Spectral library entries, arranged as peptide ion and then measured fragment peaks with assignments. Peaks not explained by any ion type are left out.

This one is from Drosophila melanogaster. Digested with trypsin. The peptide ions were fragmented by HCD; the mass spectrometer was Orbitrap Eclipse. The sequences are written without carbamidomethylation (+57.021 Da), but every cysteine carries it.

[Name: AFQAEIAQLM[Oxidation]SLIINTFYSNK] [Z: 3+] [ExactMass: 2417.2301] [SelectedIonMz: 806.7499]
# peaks
191.118: 452 "a2",
219.112: 222 "b2",
313.187: 237 "internal IAQ",
330.148: 122 "b3-17",
347.171: 354 "b3",
348.188: 388 "y3",
390.211: 126 "a4",
418.208: 236 "b4",
511.251: 279 "y4",
547.253: 263 "b5",
642.328: 144 "b6-18",
658.321: 272 "y5",
660.338: 374 "b6",
731.378: 180 "b7",
759.370: 357 "y6",
859.425: 139 "b8",
873.411: 591 "y7",
969.474: 163 "y8-17",
972.516: 275 "b9",
986.495: 999 "y8",
1099.580: 726 "y9",
1212.664: 174 "y10",
1299.695: 369 "y11",
1446.744: 128 "y12"
Confidence in the match: 0.99